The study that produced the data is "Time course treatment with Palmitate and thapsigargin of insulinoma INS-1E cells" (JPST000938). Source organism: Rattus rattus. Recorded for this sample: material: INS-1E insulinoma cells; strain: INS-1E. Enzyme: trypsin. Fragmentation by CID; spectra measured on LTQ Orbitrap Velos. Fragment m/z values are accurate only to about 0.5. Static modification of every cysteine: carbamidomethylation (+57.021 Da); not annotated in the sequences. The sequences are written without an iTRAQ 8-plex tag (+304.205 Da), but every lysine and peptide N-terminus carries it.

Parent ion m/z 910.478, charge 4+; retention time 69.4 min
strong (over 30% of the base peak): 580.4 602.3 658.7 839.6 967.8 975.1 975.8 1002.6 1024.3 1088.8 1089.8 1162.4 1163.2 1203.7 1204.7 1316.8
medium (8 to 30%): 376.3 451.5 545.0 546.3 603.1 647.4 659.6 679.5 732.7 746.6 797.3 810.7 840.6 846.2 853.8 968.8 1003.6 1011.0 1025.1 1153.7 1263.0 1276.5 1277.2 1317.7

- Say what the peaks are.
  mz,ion
451.5,y1
580.4,y2
679.5,y3
839.6,y4
1002.6,y5
810.7,y11++
846.2,y12++
967.8,y14++
1024.3,y15++
1088.8,y16++
1162.4,y17++
1276.5,y19++
376.3,b1
546.3,b3
647.4,b4
746.6,b5
545.0,b8++
1203.7,b9
1316.8,b10
732.7,b11++
797.3,b12++
853.8,b13++
975.1,b15++
1011.0,b16++
1263.0,b21++
840.6,y4 iso1
1003.6,y5 iso1
1204.7,b9 iso1
1317.7,b10 iso1

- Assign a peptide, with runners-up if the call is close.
  - AGLTVNDIDIFEINEAFASQALYCVEK	0.99